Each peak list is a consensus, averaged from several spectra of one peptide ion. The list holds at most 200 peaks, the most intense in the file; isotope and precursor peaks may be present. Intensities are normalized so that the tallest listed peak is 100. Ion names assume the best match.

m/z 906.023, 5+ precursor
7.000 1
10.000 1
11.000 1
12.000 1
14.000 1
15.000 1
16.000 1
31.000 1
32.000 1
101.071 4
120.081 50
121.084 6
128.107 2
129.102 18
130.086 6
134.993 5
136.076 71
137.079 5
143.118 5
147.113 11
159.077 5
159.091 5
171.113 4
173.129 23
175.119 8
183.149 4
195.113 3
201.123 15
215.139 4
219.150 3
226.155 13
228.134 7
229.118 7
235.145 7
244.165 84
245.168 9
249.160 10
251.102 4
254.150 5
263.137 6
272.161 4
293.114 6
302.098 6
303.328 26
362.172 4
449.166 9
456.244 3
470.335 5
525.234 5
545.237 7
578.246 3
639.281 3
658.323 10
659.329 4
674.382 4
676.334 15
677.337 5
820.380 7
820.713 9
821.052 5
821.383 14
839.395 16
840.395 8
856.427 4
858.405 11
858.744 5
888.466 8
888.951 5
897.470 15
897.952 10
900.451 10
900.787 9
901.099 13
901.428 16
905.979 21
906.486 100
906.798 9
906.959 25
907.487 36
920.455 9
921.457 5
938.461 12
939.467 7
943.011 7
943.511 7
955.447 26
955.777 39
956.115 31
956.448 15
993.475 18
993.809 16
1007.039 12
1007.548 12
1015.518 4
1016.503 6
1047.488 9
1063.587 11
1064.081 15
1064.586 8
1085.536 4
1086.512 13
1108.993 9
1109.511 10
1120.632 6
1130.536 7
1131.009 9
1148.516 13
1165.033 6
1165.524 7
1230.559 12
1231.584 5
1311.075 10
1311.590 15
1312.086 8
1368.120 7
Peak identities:
147.113: y1
244.165: y2
470.335: y4
658.323: y17³⁺
1108.993: y19²⁺
820.380: y21³⁺
901.099: y23³⁺
955.447: y24³⁺
1047.488: y26³⁺
1109.511: y28³⁺
201.123: b2
272.161: b3
676.334: b7
839.395: b8
938.461: b9
1085.536: b10
129.102: y1-H2O
130.086: y1-NH3
226.155: y2-H2O
254.150: b3-H2O
545.237: b6-H2O
821.383: b8-H2O
920.455: b9-H2O
173.129: a2
143.118: internal GI-CO
159.077: internal AS
171.113: internal GI
229.118: internal DL
235.145: internal YV-CO
263.137: internal YV
293.114: internal YE
302.098: internal DAD
362.172: internal VFD
449.166: internal FDAD
525.234: internal YVFD
120.081: immonium F
136.076: immonium Y
121.084: immonium F M+1
137.079: immonium Y M+1
245.168: y2 M+1
677.337: b7 M+1
820.713: y21³⁺ M+1
821.052: y21³⁺ M+2
840.395: b8 M+1
901.428: y23³⁺ M+1
921.457: b9-H2O M+1
939.467: b9 M+1
955.777: y24³⁺ M+1
956.115: y24³⁺ M+2
956.448: y24³⁺ M+3
Call: SLASM(+15.99)GIYVFDADYLYELLEEDDRDENSSHDFGKDLIPK
Match probability: 90%
Molecular formula: C200H297N47O71S
Cleavages seen: 16 of 38
Order not shown by the fragments: S1-L2, S4-I7, A12-D13, Y14-L15, E17-L18, L19-E20, E21-D22, D23-D35

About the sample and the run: The sample under study is from Escherichia coli. Peptides were fragmented with HCD.